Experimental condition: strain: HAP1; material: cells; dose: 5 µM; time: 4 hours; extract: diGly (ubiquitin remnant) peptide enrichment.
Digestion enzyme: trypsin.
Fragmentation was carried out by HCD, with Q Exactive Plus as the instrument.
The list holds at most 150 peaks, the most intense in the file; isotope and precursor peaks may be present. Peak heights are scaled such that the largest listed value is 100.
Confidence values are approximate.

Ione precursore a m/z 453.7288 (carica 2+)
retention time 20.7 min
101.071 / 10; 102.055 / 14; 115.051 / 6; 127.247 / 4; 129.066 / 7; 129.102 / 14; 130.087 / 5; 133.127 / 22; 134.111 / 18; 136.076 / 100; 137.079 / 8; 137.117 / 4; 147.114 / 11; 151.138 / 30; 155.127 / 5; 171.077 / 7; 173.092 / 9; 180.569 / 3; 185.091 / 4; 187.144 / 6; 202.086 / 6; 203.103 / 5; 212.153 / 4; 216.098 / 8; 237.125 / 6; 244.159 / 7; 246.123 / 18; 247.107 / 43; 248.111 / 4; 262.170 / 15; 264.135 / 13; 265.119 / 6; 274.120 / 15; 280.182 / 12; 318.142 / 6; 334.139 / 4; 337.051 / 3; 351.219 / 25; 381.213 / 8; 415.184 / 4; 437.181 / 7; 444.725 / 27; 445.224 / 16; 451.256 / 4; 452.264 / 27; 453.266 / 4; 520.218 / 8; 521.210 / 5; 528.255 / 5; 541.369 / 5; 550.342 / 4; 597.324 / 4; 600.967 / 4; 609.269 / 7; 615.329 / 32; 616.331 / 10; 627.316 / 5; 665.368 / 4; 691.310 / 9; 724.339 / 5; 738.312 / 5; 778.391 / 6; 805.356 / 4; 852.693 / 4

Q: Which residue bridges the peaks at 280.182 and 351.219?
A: The gap amounts to 71.037; the matching residue is alanine (A) at residue mass 71.037.

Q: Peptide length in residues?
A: 7 amino acid residues.

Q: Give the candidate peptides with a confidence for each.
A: {"QYYTAEK[+4.0251]": "confident, 99%"}

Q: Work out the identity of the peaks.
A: a1 (101.071) | immonium E (102.055) | y1-H2O (133.127) | y1-NH3 (134.111) | immonium Y (136.076) | immonium Y M+1 (137.079) | y1 (151.138) | int TA (173.092) | int YT-CO (237.125) | int YT-H2O (247.107) | int YT-H2O M+1 (248.111) | y2-H2O (262.170) | a2 (264.135) | int YT (265.119) | b2-H2O (274.120) | y2 (280.182) | y3 (351.219) | b3-H2O (437.181) | precursor-H2O++ (444.725) | precursor-H2O++ M+1 (445.224) | y5-H2O (597.324) | b5-H2O (609.269) | y5 (615.329) | y5 M+1 (616.331) | b6-H2O (738.312) | y6 (778.391)

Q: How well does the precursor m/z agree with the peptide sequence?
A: m/z calculated: 453.7289. Resulting error: -0.2 ppm.

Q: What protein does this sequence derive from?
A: SWI/SNF-related matrix-associated actin-dependent regulator of chromatin subfamily A containing DEAD/H box 1 (SMARCAD1, Q9H4L7), residues 790 to 796.